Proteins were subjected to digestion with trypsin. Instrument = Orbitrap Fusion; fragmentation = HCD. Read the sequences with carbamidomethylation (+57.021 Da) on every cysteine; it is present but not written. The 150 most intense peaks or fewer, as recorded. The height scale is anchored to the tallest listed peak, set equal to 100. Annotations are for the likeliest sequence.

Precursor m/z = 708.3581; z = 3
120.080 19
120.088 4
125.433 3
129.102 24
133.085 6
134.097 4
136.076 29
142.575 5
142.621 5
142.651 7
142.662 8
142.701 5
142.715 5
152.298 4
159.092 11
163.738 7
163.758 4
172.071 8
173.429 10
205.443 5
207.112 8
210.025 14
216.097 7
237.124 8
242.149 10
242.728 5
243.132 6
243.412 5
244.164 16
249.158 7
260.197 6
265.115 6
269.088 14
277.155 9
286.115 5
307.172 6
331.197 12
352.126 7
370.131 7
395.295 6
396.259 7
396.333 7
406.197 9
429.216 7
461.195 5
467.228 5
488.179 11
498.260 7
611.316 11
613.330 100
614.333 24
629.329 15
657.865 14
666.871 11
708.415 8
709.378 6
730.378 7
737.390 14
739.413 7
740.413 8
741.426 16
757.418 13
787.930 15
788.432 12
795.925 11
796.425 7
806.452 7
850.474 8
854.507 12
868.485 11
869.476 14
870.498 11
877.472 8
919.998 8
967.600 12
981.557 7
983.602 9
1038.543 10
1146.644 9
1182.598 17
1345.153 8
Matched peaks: [(244.164, "y2"), (331.197, "y3"), (613.330, "y6"), (307.172, "y6^2+"), (741.426, "y7"), (869.476, "y8"), (172.071, "b2"), (286.115, "b3"), (129.102, "y1-H2O"), (498.260, "y5-H2O"), (269.088, "b3-NH3"), (370.131, "b4-NH3"), (406.197, "int. YLE"), (429.216, "int. LEW"), (467.228, "int. PGQSP"), (136.076, "immonium Y"), (159.092, "immonium W"), (614.333, "y6 M+1")]
Candidates:
1. NGNTYLEWYLQKPGQSPK (prob. 0.90)
PTMs: none
Chemical formula: C97H143N25O29
Share of listed intensity explained: 37%
Bond coverage: 7 of 17
Precursor neutral mass: 2122.052 Da
Peptide ends: one end was not made by the enzyme
Residues whose order the peaks leave open: N1-G2, T4-L10, P13-Q15, P17-K18